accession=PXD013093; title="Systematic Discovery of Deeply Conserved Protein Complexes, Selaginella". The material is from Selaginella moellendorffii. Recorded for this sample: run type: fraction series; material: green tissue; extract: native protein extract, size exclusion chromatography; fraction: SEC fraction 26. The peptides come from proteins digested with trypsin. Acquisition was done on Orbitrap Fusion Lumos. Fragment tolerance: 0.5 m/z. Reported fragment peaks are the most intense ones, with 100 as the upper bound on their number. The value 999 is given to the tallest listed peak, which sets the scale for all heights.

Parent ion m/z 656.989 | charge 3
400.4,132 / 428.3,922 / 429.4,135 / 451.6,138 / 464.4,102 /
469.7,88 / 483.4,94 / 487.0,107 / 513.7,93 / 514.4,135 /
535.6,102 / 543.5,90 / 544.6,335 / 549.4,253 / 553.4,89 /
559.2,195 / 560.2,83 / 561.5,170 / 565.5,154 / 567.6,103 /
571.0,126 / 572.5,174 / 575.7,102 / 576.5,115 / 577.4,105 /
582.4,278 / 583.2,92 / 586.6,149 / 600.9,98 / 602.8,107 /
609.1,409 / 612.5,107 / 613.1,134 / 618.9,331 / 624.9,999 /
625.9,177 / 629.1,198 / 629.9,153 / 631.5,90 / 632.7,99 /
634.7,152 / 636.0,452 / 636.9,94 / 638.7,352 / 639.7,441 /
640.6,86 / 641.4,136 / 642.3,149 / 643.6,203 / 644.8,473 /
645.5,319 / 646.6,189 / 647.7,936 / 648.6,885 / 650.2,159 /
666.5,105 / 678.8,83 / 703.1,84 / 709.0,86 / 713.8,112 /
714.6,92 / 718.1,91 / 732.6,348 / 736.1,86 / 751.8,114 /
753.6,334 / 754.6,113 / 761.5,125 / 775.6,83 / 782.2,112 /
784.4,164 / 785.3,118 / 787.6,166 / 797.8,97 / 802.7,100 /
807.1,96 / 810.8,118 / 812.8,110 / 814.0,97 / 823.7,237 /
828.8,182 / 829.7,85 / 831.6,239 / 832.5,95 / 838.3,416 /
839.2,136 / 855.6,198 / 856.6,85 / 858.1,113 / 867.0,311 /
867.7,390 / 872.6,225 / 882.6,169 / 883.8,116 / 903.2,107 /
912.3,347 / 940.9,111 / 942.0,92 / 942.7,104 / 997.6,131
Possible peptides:
1. VHIVHLSDADESMQM(ox)IK	moderate, 80%
2. VHIVHLSDADESM(ox)QMIK	very weak, 15%
The site of the modification is ambiguous.
Precursor neutral mass: 1967.945 Da
Assigned peaks for the leading candidate: y11++ = 636.0, y15++ = 867.0, b9++ = 487.0, b10++ = 544.6, b11++ = 609.1, b13++ = 718.1, b15++ = 855.6, b16++ = 912.3